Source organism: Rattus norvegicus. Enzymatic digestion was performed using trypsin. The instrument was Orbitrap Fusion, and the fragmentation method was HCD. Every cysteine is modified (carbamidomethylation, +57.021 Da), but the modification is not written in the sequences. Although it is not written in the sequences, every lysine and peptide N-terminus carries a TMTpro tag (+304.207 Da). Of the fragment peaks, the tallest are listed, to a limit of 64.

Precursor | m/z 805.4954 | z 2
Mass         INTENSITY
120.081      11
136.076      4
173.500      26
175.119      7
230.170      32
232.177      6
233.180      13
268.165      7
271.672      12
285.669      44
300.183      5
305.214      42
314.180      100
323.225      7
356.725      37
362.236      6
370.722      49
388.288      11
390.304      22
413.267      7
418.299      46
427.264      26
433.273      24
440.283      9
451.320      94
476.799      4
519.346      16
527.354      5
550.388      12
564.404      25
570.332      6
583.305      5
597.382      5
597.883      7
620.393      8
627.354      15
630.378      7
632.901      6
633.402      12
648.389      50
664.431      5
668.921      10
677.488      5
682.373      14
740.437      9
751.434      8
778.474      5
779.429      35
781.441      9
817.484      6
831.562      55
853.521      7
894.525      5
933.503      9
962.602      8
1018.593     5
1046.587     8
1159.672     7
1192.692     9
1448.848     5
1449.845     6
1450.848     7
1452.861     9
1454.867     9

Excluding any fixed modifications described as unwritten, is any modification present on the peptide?
No modification to report.

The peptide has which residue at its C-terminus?
Lysine, written K.

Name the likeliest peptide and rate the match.
- ITEMPGIIK - 0.99

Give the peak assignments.
451.320 (y1); 564.404 (y2); 677.488 (y3); 831.562 (y5); 962.602 (y6); 1192.692 (y8); 418.299 (b1); 519.346 (b2); 648.389 (b3); 779.429 (b4); 933.503 (b6); 1046.587 (b7); 1159.672 (b8); 630.378 (b3-H2O); 390.304 (a1); 620.393 (a3); 751.434 (a4); 1018.593 (a7); 268.165 (internal PGI); 305.214 (cleaved tag)

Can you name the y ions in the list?
y1, y2, y3, y5, y6 and y8.

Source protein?
DnaJ heat shock protein family (Hsp40) member C13 (Dnajc13, A0A8I6AFJ7), residues 1502 to 1510.

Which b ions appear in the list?
b1, b2, b3, b4, b6, b7 and b8.

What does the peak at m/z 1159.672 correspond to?
That's b8 at m/z 1159.672, in other words the first 8 residues (ITEMPGII), charge 1+.